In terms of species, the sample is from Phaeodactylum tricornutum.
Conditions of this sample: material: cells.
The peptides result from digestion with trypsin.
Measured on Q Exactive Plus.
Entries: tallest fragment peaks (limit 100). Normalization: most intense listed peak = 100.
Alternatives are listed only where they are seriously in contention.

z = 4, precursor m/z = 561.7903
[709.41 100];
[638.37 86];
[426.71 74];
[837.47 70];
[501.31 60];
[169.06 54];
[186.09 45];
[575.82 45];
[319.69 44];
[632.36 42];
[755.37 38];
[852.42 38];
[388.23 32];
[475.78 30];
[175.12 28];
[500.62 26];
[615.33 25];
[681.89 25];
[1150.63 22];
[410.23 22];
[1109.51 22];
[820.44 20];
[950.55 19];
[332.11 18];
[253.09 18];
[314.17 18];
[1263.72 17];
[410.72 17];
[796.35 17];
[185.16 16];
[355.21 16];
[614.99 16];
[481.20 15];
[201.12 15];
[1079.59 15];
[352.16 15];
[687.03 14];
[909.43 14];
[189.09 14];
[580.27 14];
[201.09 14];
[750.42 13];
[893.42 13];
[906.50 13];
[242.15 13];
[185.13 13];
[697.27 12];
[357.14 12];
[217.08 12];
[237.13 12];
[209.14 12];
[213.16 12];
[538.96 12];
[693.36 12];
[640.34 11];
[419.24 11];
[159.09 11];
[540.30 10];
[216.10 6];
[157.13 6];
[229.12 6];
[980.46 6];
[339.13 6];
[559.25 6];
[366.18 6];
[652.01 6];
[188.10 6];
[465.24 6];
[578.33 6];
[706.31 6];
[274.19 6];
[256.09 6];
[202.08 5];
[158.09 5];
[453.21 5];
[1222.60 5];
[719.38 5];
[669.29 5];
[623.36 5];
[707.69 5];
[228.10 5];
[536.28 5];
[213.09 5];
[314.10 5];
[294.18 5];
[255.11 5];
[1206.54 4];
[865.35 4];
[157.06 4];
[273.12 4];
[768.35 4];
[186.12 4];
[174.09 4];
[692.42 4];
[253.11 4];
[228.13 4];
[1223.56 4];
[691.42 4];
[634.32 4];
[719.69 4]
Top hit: ANSEN[Deamidated]LDHVIAEIQAHLNVR, probability 0.90
Elemental formula: C95H154N30O33
Precursor mass error: +1.2 ppm
Matched intensity: 72%
Cleavages seen: 17 of 19
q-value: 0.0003
Protein match: Acetyl-coa carboxylase (ACC1, B7G7S4)
Residues: 889-908
Species: Phaeodactylum tricornutum
Observed mass: 2243.132 Da
Interpreted peaks: 709.41 -> y6, 638.37 -> y5, 837.47 -> y7, 501.31 -> y4, 169.06 -> b2-17, 186.09 -> b2, 575.82 -> y10(2+), 319.69 -> y5(2+), 632.36 -> y11(2+), 388.23 -> y3, 475.78 -> y8(2+), 175.12 -> y1, 500.62 -> y13(3+), 615.33 -> y16(3+) isotope, 681.89 -> y12(2+), 1150.63 -> y10, 820.44 -> y7-17, 950.55 -> y8, 332.11 -> SEN[Deamidated] internal, 253.09 -> DH internal, 314.17 -> IAE internal, 1263.72 -> y11, 410.72 -> y7-17(2+), 185.16 -> VI-28 internal, 355.21 -> y6(2+), 614.99 -> y16(3+), 481.20 -> N[Deamidated]LDH internal, 201.12 -> N[Deamidated]L-28 internal, 1079.59 -> y9, 352.16 -> DHV internal, 687.03 -> y18(3+), 189.09 -> SE-28 internal, 201.09 -> AE internal, 750.42 -> y13(2+), 242.15 -> IQ internal, 185.13 -> IA internal, 217.08 -> SE internal, 237.13 -> HV internal, 209.14 -> HV-28 internal, 213.16 -> VI internal, 538.96 -> y14(3+), 419.24 -> y7(2+), 540.30 -> y9(2+), 157.13 -> IA-28 internal, 229.12 -> N[Deamidated]L internal, 366.18 -> LDH internal, 465.24 -> LDHV internal, 274.19 -> y2, 256.09 -> b3-17, 202.08 -> NS internal, 158.09 -> a2, 623.36 -> y11-18(2+), 314.10 -> SEN[Deamidated]-18 internal, 255.11 -> b3-18, 273.12 -> b3, 174.09 -> NS-28 internal, 228.13 -> LN internal